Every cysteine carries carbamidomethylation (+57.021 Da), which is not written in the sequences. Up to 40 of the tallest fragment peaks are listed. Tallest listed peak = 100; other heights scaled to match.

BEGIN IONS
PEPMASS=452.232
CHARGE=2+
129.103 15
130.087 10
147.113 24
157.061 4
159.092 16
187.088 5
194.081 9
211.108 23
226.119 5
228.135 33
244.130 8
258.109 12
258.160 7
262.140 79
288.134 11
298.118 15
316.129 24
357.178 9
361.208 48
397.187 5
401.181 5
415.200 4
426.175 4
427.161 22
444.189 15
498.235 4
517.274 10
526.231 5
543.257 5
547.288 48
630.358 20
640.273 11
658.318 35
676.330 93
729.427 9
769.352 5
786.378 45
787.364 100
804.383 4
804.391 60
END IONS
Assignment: VQEWVDK [99%]
PTMs: none
Elemental formula: C41H62N10O13
Matched intensity: 87%
Bonds covered: 6 of 6
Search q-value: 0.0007
Measured neutral mass: 902.449 Da
Annotated peaks: 129.103 [y1-H2O]; 130.087 [y1-NH3]; 147.113 [y1]; 159.092 [imm(W)]; 211.108 [b2-NH3]; 228.135 [b2]; 244.130 [y2-H2O]; 258.109 [int(QE)]; 262.140 [y2]; 288.134 [int(EW-CO)]; 298.118 [int(EW-H2O)]; 316.129 [int(EW)]; 357.178 [b3]; 361.208 [y3]; 397.187 [int(EWV-H2O)]; 401.181 [int(WVD)]; 415.200 [int(EWV)]; 426.175 [int(QEW-H2O)]; 444.189 [int(QEW)]; 526.231 [b4-NH3]; 543.257 [b4]; 547.288 [y4]; 658.318 [y5-H2O]; 676.330 [y5]; 786.378 [y6-H2O]; 787.364 [y6-NH3]; 804.391 [y6]

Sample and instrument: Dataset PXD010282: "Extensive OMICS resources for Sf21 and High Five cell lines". The study covers Spodoptera frugiperda and Trichoplusia ni. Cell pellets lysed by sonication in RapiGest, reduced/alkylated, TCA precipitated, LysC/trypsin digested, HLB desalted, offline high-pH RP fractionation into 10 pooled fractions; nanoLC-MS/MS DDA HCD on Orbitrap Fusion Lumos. Protein cleavage by trypsin. Fragment peaks have been charge-reduced to 1+ wherever their charge could be determined.